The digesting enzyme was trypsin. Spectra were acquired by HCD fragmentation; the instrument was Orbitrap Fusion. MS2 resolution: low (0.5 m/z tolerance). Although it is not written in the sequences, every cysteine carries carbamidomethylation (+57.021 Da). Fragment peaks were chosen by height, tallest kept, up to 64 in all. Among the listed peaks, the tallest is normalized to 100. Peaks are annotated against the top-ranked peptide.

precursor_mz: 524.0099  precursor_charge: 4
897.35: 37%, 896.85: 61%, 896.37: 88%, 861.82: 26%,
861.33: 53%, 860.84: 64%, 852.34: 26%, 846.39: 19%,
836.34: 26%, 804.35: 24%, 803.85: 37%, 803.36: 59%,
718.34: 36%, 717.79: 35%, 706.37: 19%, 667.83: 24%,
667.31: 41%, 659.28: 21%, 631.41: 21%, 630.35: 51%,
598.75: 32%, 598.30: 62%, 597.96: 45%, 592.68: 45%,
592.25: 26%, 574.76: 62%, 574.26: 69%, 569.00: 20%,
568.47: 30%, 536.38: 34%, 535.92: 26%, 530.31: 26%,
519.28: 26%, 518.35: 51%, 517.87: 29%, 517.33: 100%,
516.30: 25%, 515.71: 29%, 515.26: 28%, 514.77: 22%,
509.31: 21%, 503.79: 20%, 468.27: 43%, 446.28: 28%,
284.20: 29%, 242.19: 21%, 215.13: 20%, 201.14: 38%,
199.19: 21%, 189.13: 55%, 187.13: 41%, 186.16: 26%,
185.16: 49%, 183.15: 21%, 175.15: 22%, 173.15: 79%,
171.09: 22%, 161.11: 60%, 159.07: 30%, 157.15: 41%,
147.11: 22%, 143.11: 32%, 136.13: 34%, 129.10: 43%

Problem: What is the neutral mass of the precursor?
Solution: The m/z less the proton mass (1.00728), all multiplied by 4, is 2092.010 Da.

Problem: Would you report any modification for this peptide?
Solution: No, none.

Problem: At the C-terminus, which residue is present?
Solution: Arginine, symbol R.

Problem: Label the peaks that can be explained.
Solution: 175.15 [y1 +R]; 446.28 [y4 +TLG]; 630.35 [y6 +IA]; 667.31 [y11++]; 718.34 [y12++ +T]; 803.36 [y14++ +GN]; 860.84 [y15++ +D]; 598.30 [y16+++ +A]; 189.13 [b2 +TS]; 659.28 [b7]; 157.15 [y1-H2O]; 215.13 [y2-NH3]; 171.09 [b2-H2O]; 284.20 [b3-H2O]; 161.11 [a2]; 517.33 [y5 or y9++]; 574.76 [y10++ or y15+++]; 896.37 [y8 or y16++]; 159.07 [immonium W]; 631.41 [y6 iso1]

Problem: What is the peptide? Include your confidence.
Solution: TSIADGNTWNHEHIATLGR [0.99]